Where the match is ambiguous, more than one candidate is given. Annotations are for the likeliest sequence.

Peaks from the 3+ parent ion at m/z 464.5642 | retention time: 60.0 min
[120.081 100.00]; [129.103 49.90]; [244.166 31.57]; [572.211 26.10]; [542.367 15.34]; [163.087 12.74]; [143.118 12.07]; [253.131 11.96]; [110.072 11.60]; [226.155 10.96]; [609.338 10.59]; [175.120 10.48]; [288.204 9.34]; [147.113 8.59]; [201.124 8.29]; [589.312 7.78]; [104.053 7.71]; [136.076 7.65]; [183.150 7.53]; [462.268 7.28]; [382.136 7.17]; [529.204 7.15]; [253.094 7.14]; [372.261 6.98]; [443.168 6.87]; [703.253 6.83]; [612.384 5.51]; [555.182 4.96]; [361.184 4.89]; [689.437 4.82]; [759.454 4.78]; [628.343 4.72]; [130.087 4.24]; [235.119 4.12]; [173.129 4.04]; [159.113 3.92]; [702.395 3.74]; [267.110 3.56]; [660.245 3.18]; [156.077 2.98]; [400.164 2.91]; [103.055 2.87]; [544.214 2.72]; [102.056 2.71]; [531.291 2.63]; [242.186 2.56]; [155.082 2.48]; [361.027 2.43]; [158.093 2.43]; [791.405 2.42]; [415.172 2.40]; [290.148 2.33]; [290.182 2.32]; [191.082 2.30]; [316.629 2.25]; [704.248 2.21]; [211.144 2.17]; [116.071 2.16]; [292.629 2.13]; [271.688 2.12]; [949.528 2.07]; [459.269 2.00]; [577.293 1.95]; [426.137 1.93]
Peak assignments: 147.113 y(1) | 244.166 y(2) | 372.261 y(3) | 542.367 y(5) | 271.688 y(5)^2+ | 689.437 y(6) | 949.528 y(8) | 191.082 b(1) | 443.168 b(3) | 572.211 b(4) | 703.253 b(5) | 129.103 y(1)-H2O | 130.087 y(1)-NH3 | 226.155 y(2)-H2O | 163.087 a(1) | 415.172 a(3) | 544.214 a(4) | 242.186 int LK | 253.094 int DH | 267.110 int HE | 382.136 int DHE | 102.056 immonium E | 104.053 immonium M | 110.072 immonium H | 120.081 immonium F
ID: (+43.01)-FDHEMFGLKPK
How sure: very high
Mods: carbamylation on the N-terminus
Molecular formula: C64H94N16O17S
Error: +0.3 ppm
Matched intensity: 64%
Backbone bonds with an ion: 8 of 10
From protein: Flavin-containing monooxygenase 5 (FMO5, P49326)
Residues: 265-275
Species: Homo sapiens
Observed mass: 1390.671 Da
Order taken from the database: D2-H3, G7-L8

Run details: Derived from Homo sapiens. Recorded for this sample: material: liver tissue; method: LC-MS/MS, Q Exactive HF. Protease for the digest: trypsin. Fragment ions were generated by HCD.